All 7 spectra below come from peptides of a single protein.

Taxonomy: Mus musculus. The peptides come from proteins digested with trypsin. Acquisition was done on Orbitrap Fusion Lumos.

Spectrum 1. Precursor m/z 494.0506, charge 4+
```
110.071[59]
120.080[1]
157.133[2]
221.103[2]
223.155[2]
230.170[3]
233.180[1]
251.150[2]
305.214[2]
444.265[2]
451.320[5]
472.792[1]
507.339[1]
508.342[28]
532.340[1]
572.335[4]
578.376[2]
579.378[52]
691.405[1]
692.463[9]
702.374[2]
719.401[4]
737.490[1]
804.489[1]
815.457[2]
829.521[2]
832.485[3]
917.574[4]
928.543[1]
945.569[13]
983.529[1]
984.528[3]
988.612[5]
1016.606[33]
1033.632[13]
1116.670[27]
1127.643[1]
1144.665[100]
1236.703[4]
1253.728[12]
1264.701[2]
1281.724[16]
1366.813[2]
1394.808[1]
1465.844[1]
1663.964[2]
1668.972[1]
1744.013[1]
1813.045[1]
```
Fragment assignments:
- y1, 451.320
- y2, 508.342
- y3, 579.378
- y4, 692.463
- y5, 829.521
- b3, 719.401
- b4, 832.485
- b5, 945.569
- b6, 1016.606
- b7, 1144.665
- b8, 1281.724
- b9, 1394.808
- b10, 1465.844
- y10-NH3, 1366.813
- b3-NH3, 702.374
- b4-NH3, 815.457
- b5-NH3, 928.543
- b7-NH3, 1127.643
- b8-NH3, 1264.701
- a3, 691.405
- a4, 804.489
- a5, 917.574
- a6, 988.612
- a7, 1116.670
- a8, 1253.728
- internal-HL-CO, 223.155
- internal-HL, 251.150
- H immonium, 110.071
- whole tag, 305.214
Best hit: (+304.21)-REELLAQHLAGK(+304.21)
Match probability: 99%

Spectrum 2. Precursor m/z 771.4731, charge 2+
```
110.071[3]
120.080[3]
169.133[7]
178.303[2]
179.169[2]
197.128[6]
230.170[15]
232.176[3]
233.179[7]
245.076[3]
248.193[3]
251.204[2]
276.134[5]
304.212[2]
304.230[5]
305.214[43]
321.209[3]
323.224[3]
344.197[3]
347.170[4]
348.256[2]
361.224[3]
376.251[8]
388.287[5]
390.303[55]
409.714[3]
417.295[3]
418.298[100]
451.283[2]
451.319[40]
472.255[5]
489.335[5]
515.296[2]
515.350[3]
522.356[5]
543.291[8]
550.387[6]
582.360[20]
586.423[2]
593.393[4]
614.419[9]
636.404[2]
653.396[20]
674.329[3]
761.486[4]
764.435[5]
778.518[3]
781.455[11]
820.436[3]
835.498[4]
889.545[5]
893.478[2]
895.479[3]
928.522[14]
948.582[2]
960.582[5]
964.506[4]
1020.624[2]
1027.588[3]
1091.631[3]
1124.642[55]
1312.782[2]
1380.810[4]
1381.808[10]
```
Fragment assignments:
- y1, 451.319
- y2, 582.360
- y3, 653.396
- y4, 781.455
- y5, 928.522
- y6, 1027.588
- y7, 1124.642
- b1, 418.298
- b2, 515.350
- b3, 614.419
- b4, 761.486
- b5, 889.545
- b6, 960.582
- b7, 1091.631
- y4-NH3, 764.435
- a1, 390.303
- a3, 586.423
- internal-PV-CO, 169.133
- internal-PV, 197.128
- internal-FQ, 276.134
- internal-PVF, 344.197
- internal-FQA, 347.170
- internal-PVFQ, 472.255
- internal-PVFQA, 543.291
- internal-PVFQAM, 674.329
- F immonium, 120.080
- whole tag, 305.214
Best hit: (+304.21)-IPVFQAMK(+304.21)
Match probability: 99%

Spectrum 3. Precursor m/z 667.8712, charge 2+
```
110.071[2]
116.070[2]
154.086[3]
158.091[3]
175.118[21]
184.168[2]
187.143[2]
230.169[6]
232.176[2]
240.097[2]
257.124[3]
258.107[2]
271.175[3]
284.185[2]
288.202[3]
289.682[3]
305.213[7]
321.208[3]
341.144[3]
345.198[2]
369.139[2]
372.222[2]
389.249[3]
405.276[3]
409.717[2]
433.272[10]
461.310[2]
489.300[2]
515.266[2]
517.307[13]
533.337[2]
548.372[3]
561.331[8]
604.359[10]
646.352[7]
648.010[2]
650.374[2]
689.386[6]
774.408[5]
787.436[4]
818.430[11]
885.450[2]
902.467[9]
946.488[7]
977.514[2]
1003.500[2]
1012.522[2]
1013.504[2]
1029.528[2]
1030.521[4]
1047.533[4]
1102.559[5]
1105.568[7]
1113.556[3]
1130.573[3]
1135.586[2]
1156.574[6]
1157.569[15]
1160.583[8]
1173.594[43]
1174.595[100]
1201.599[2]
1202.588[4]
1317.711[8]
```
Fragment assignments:
- y1, 175.118
- y2, 288.202
- y3, 389.249
- y4, 517.307
- y5, 646.352
- y6, 774.408
- y7, 902.467
- b1, 433.272
- b2, 561.331
- b3, 689.386
- b4, 818.430
- b5, 946.488
- b6, 1047.533
- y1-NH3, 158.091
- y2-NH3, 271.175
- y3-NH3, 372.222
- b6-H2O, 1029.528
- a1, 405.276
- a2, 533.337
- whole tag, 305.213
Best hit: (+304.21)-QQQEQTLR
Match probability: 99%

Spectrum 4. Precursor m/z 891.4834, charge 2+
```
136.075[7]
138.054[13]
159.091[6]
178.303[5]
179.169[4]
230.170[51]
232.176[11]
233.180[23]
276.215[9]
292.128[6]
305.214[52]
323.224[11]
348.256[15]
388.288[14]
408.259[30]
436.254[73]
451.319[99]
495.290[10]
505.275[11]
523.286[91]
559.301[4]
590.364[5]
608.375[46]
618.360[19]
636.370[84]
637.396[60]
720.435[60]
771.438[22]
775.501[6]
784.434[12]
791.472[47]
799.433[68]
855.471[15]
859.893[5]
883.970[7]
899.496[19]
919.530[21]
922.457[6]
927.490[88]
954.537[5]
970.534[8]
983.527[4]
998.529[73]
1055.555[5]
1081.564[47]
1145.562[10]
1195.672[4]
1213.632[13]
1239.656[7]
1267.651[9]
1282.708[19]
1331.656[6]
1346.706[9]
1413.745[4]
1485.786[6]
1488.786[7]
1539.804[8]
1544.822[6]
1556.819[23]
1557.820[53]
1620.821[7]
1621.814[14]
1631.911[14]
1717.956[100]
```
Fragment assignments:
- y1, 451.319
- y2, 637.396
- y3, 784.434
- y4, 855.471
- y5, 983.527
- y8, 1346.706
- b1, 436.254
- b2, 523.286
- b3, 636.370
- b4, 799.433
- b5, 927.490
- b6, 998.529
- b7, 1145.562
- y3-CH4SO, 720.435
- y4-CH4SO, 791.472
- y5-CH4SO, 919.530
- y7-CH4SO, 1195.672
- y8-CH4SO, 1282.708
- b2-H2O, 505.275
- b3-H2O, 618.360
- b7-CH4SO, 1081.564
- b8-CH4SO, 1267.651
- a1, 408.259
- a2, 495.290
- a3, 608.375
- a4, 771.438
- a5, 899.496
- a6, 970.534
- internal-YQ, 292.128
- Y immonium, 136.075
- W immonium, 159.091
- whole tag, 305.214
Best hit: (+304.21)-MSIYQAM(+15.99)WK(+304.21)
Match probability: 99%

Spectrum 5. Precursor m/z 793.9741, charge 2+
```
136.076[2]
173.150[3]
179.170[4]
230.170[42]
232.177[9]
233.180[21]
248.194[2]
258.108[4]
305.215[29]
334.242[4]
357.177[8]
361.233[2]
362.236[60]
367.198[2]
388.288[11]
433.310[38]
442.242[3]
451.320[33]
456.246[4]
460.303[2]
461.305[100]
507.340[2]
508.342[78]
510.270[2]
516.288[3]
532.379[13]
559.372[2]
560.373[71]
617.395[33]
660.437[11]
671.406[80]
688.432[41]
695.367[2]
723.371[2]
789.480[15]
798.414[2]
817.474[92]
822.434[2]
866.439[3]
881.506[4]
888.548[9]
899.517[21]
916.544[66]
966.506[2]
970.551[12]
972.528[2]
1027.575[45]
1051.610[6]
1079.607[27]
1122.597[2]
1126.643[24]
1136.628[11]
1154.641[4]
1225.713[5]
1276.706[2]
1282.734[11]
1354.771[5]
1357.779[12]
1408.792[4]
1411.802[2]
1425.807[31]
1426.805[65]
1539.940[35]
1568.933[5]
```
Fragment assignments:
- y1, 451.320
- y2, 508.342
- y3, 671.406
- y5, 899.517
- y6, 970.551
- y7, 1027.575
- y8, 1126.643
- y9, 1225.713
- b1, 362.236
- b2, 461.305
- b3, 560.373
- b4, 617.395
- b5, 688.432
- b6, 817.474
- b7, 916.544
- b8, 1079.607
- b9, 1136.628
- y5-H2O, 881.506
- a1, 334.242
- a2, 433.310
- a3, 532.379
- a5, 660.437
- a6, 789.480
- a7, 888.548
- a8, 1051.610
- internal-GAE, 258.108
- internal-VGAE, 357.177
- Y immonium, 136.076
- whole tag, 305.215
Best hit: (+304.21)-GVVGAEVYGK(+304.21)
Match probability: 99%

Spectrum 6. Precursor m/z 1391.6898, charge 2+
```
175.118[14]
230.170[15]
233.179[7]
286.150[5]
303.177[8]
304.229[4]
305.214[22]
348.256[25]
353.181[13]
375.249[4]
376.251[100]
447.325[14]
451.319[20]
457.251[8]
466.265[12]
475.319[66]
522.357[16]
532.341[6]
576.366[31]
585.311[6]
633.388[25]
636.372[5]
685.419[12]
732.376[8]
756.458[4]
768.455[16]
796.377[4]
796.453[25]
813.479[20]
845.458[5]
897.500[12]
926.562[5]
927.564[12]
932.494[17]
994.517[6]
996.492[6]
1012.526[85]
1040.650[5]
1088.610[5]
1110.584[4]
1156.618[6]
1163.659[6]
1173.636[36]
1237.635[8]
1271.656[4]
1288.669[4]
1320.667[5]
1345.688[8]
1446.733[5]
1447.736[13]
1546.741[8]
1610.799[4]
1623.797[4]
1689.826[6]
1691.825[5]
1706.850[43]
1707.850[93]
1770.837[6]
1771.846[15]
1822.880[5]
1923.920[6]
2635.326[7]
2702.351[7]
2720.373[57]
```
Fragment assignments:
- y1, 175.118
- y2, 303.177
- y6, 796.377
- y8, 996.492
- y10, 1237.635
- y15, 1770.837
- b1, 376.251
- b2, 475.319
- b3, 576.366
- b4, 633.388
- b5, 796.453
- b6, 897.500
- b7, 1012.526
- y2-NH3, 286.150
- y4-CH4SO, 457.251
- y5-CH4SO, 585.311
- y6-CH4SO, 732.376
- y7-CH4SO, 845.458
- y8-CH4SO, 932.494
- y10-CH4SO, 1173.636
- y11-CH4SO, 1288.669
- y12-CH4SO, 1345.688
- y13-CH4SO, 1446.733
- y15-CH4SO, 1706.850
- b7-H2O, 994.517
- a1, 348.256
- a2, 447.325
- a5, 768.455
- whole tag, 305.214
Best hit: (+304.21)-AVTGYTDPYTGDQISLFQAM(+15.99)QR
Match probability: 99%

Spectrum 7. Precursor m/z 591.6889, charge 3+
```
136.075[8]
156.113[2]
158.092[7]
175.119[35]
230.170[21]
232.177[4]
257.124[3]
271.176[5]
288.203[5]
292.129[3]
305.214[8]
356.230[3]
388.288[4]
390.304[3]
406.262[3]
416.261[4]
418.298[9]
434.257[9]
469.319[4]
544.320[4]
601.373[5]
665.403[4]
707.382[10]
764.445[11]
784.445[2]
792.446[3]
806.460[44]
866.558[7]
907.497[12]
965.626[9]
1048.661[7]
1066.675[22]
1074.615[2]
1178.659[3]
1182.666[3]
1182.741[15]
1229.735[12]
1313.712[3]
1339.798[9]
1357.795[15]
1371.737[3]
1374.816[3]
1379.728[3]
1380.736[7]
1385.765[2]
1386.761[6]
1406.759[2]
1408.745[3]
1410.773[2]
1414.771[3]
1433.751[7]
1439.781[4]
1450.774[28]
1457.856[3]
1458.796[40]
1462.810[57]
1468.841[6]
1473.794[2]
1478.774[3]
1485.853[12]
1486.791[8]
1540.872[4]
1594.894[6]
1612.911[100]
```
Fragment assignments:
- y1, 175.119
- y2, 288.203
- y3, 416.261
- y4, 544.320
- y5, 707.382
- y7, 907.497
- y8, 1339.798
- b1, 434.257
- b2, 866.558
- b3, 965.626
- b4, 1066.675
- b5, 1229.735
- b6, 1357.795
- b7, 1485.853
- y1-NH3, 158.092
- y2-NH3, 271.176
- b4-H2O, 1048.661
- a1, 406.262
- a7, 1457.856
- Y immonium, 136.075
- whole tag, 305.214
Best hit: (+304.21)-EK(+304.21)VTYQQLR
Match probability: 99%

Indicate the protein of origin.
Epiplakin (Eppk1, Q8R0W0).